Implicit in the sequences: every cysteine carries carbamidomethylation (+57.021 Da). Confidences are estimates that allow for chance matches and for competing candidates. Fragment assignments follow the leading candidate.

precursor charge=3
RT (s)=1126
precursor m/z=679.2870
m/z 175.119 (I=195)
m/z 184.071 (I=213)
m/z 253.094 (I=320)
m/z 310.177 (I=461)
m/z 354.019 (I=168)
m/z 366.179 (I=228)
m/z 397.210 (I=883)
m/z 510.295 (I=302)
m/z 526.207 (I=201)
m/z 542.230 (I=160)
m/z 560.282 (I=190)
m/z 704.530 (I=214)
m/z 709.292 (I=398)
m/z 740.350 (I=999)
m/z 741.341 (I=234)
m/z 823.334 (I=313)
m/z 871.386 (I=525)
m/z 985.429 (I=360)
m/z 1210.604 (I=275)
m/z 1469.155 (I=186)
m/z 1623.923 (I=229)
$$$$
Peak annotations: 253.09 (int DH); 310.18 (y2); 366.18 (b3); 397.21 (y3); 510.30 (y4); 526.21 (b9(2+)); 709.29 (b6); 740.35 (y6); 823.33 (b7); 871.39 (y7); 985.43 (y8)
Call: IDHNNDNNNNMDDISYK - very high
PTMs: none
Formula: C81H122N26O34S
Theoretical neutral mass: 2034.8337 Da
Precursor error: +2.7 ppm
Explained intensity: 71%
Bond coverage: 9 of 16
Stretches of unproven order: I1-H3, N4-D6, Y16-K17

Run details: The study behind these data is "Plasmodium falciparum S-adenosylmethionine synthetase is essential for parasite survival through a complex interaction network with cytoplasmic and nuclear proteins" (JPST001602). The sample: organism: Plasmodium falciparum; strain: NF54; extract: streptavidin pull-down of biotinylated proteins; method: nanoLC-MS/MS Orbitrap Exploris 480 DDA positive mode. Proteins were proteolysed with trypsin. Precursors were fragmented using HCD.